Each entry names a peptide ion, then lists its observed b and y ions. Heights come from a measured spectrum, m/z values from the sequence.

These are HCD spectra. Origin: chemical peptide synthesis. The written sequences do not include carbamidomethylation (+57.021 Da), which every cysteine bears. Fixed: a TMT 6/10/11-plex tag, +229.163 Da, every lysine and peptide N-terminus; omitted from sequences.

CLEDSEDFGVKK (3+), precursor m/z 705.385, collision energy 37
367.2704:7 y2 2+; 376.2757:23 y1; 390.2009:32 b1; 416.8047:5 y3 2+; 445.3154:16 y4 2+; 503.2849:12 b2; 518.8496:100 y5 2+; 576.3631:12 y6 2+; 632.3275:17 b3; 640.8843:3 y7 2+
684.4004:42 y8 2+; 733.5336:12 y2; 741.9139:11 y9 2+; 747.3544:46 b4; 806.4351:12 y10 2+; 832.6021:3 y3; 834.3865:7 b5; 862.9772:18 y11 2+; 869.9398:9 b11 2+; 889.6235:10 y4
963.4291:10 b6; 1036.6919:7 y5; 1078.4561:50 b7; 1151.7189:3 y6; 1225.5244:5 b8; 1280.7615:1 y7; 1282.5459:8 b9; 1367.7935:3 y8; 1381.6143:5 b10; 1482.8204:2 y9
1611.8630:1 y10

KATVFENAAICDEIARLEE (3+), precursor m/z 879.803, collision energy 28
148.0604:2 y1; 277.1030:2 y2; 294.2177:2 b1 2+; 329.7362:1 b2 2+; 380.2601:5 b3 2+; 390.1871:3 y3; 429.7943:13 b4 2+; 503.3285:13 b5 2+; 546.2882:8 y4; 567.7584:3 y9 2+
567.8498:30 b6 2+; 587.4281:1 b1; 617.3253:11 y5; 624.3005:3 y10 2+; 624.8713:33 b7 2+; 660.3898:70 b8 2+; 695.9084:100 b9 2+; 730.4094:8 y6; 752.4504:52 b10 2+; 759.5129:1 b3
832.4658:10 b11 2+; 858.5813:3 b4; 859.4520:16 y7; 889.9792:20 b12 2+; 954.5005:11 b13 2+; 974.4789:13 y8; 1005.6497:2 b5; 1011.0425:5 b14 2+; 1046.5610:4 b15 2+; 1124.6117:4 b16 2+
1134.5095:37 y9; 1181.1537:4 b17 2+; 1245.6749:2 b18 2+; 1247.5936:20 y10; 1318.6307:15 y11; 1389.6678:3 y12; 1503.7108:4 y13

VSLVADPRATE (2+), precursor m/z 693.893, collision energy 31
329.2386:5 b1; 416.2707:2 b2; 529.3547:3 b3; 573.2991:100 y5; 628.4232:4 b4; 699.4603:2 b5; 814.4872:53 b6

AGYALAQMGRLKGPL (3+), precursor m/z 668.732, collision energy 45
132.1019:2 y1; 229.1547:20 y2; 286.1761:4 y3; 301.2073:34 b1; 358.2288:36 b2; 456.8132:1 y6 2+; 485.3240:3 y7 2+; 521.2921:64 b3; 592.3292:100 b4; 624.8397:5 b10 2+
643.4340:20 y4; 650.3921:3 y10 2+; 705.4133:48 b5; 706.9341:2 y11 2+; 742.4526:4 y12 2+; 756.5181:9 y5; 776.4504:22 b6; 852.4951:2 y14 2+; 904.5090:11 b7; 969.6407:3 y7
1035.5494:2 b8; 1092.5709:3 b9; 1100.6812:4 y8; 1228.7397:3 y9; 1299.7769:7 y10; 1412.8610:3 y11; 1483.8981:3 y12

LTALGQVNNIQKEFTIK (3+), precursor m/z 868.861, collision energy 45
343.2543:79 b1; 376.2757:75 y1; 444.3019:81 b2; 489.3598:25 y2; 515.3391:100 b3; 590.4075:22 y3; 612.3918:4 y6 2+; 628.4232:61 b4; 676.4211:2 y7 2+; 685.4446:46 b5
732.9631:1 y8 2+; 737.4759:22 y4; 813.5032:66 b6; 866.5185:15 y5; 870.0327:1 b12 2+; 896.5403:1 y11 2+; 912.5716:17 b7; 934.5539:3 b13 2+; 1026.6145:13 b8; 1131.6647:2 y16 2+
1140.6575:15 b9; 1223.7764:5 y6; 1253.7415:5 b10; 1351.8350:3 y7; 1381.8000:4 b11

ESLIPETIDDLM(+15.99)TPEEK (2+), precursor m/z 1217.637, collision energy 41
359.2128:29 b1; 376.2757:23 y1; 446.2448:87 b2; 505.3183:16 y2; 559.3289:100 b3; 634.3609:3 y3; 672.4130:42 b4; 731.4137:49 y4; 832.4614:8 y5; 898.5083:3 b6
999.5560:1 b7; 1342.6940:1 b10

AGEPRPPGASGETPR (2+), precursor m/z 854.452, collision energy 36
175.1190:13 y1; 272.1717:13 y2; 301.2073:6 b1; 358.2288:4 b2; 373.2194:28 y3; 484.7434:9 y10 2+; 487.2714:48 b3; 611.3204:100 y12 2+; 668.3464:8 b12 2+; 718.8702:8 b13 2+
740.4252:23 b5; 767.3966:6 b14 2+; 968.4796:54 y10; 1221.6334:10 y12; 1335.6854:19 b12; 1436.7332:5 b13

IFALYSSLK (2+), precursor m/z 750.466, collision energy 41
343.2543:100 b1; 376.2757:68 y1; 489.3598:27 y2; 490.3227:75 b2; 561.3598:98 b3; 576.3918:29 y3; 663.4238:43 y4; 674.4438:56 b4; 826.4872:35 y5; 837.5072:20 b5
924.5392:11 b6; 939.5712:17 y6; 1010.6083:12 y7; 1124.6553:2 b8; 1157.6768:16 y8

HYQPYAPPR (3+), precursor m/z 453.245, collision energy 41
175.1190:47 y1; 184.1182:7 b1 2+; 185.1159:2 y3 2+; 265.6499:2 b2 2+; 272.1717:10 y2; 329.6791:8 b3 2+; 367.2291:100 b1; 369.2245:26 y3; 440.2616:26 y4; 530.2924:26 b2
603.3250:20 y5; 658.3510:9 b3; 700.3777:17 y6

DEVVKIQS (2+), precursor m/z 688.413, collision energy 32
345.1971:28 b1; 474.2397:32 b2; 515.3209:62 b5 2+; 571.8629:67 b6 2+; 573.3082:29 b3; 635.8922:100 b7 2+; 672.3766:34 b4; 704.4504:32 y4; 803.5188:24 y5; 902.5872:20 y6
1031.6299:26 y7

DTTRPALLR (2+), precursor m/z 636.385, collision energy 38
175.1190:90 y1; 288.2030:6 y2; 345.1971:35 b1; 352.2004:5 b4 2+; 436.2454:6 b6 2+; 446.2448:9 b2; 464.2903:100 y8 2+; 492.7874:11 b7 2+; 547.2925:6 b3; 549.3295:20 b8 2+
569.3770:46 y5; 703.3936:11 b4; 725.4781:6 y6; 927.5734:9 y8; 984.5676:8 b7; 1097.6516:25 b8

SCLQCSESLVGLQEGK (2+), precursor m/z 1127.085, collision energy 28
317.2022:21 b1; 376.2757:22 y1; 433.2972:86 y2; 477.2329:24 b2; 562.3398:48 y3; 590.3170:29 b3; 690.3984:49 y4; 718.3755:31 b4; 803.4824:16 y5; 860.5039:100 y6
878.4062:18 b5; 959.5723:27 y7; 965.4382:10 b6; 1072.6564:10 y8; 1094.4808:23 b7; 1159.6884:20 y9; 1181.5128:10 b8; 1288.7310:6 y10; 1294.5969:14 b9; 1375.7631:5 y11
1393.6653:18 b10; 1450.6868:4 b11

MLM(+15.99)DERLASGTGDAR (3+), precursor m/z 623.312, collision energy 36
175.1190:11 y1; 246.1561:100 y2; 361.2107:7 b1; 474.2948:5 b2; 502.2676:5 y10 2+; 511.2540:1 b6 2+; 566.7889:44 y11 2+; 567.7961:4 b7 2+; 576.2736:3 y6; 621.3301:1 b3
624.3024:1 y12 2+; 663.3057:6 y7; 734.3428:6 y8; 736.3571:6 b4; 811.8894:6 b13 2+; 847.4268:5 y9

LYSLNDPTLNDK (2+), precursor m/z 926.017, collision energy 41
343.2543:100 b1; 376.2757:95 y1; 491.3027:18 y2; 506.3176:53 b2; 593.3496:53 b3; 605.3456:24 y3; 706.4337:13 b4; 718.4297:13 y4; 819.4774:7 y5; 820.4766:16 b5
916.5301:39 y6; 935.5035:39 b6; 1031.5570:3 y7; 1032.5563:3 b7; 1133.6040:2 b8; 1145.6000:1 y8